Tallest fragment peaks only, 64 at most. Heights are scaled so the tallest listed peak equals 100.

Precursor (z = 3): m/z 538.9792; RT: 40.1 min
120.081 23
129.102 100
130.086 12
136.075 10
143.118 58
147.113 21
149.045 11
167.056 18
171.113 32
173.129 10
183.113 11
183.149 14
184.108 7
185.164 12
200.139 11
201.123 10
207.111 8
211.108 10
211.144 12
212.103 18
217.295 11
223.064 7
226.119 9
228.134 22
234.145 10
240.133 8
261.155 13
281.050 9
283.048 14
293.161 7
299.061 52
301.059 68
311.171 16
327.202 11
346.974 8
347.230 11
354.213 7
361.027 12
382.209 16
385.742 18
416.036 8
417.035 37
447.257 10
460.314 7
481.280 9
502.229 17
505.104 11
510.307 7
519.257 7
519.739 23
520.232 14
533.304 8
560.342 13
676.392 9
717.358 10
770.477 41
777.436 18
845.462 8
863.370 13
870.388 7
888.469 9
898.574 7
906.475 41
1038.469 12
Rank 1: KEFNPTKPLLSVNK
ID confidence: confident
PTMs: none; Chemical formula: C74H123N19O21; Monoisotopic mass: 1613.9141 Da; Precursor mass error: +1.0 ppm; Share of listed intensity explained: 28%; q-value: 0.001; Species: Mus musculus; Neutral mass: 1613.916 Da; Cleavage: one end was not made by the enzyme; Order taken from the database: K1-N4, P5-T6, P8-L9, S11-V12
Assignments: 120.081 [imm. F], 129.102 [y1-H2O], 130.086 [y1-NH3], 147.113 [y1], 240.133 [b2-H2O], 261.155 [y2], 385.742 [y7²⁺], 447.257 [y4], 502.229 [b4-NH3], 519.257 [b4], 533.304 [parent-NH3³⁺], 560.342 [y5], 717.358 [b6], 770.477 [y7], 898.574 [y8]

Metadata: The sample was obtained from Mus musculus. Sample conditions: strain: NRAS-mutated mouse melanoma cells; material: cultured melanoma cells; medium: HAM F-12 with 10% fetal bovine serum; extract: anti-ARAF immunoprecipitation, on-bead tryptic digest. Protein cleavage by trypsin. Tandem mass spectra were obtained on Q Exactive HF-X by means of HCD fragmentation.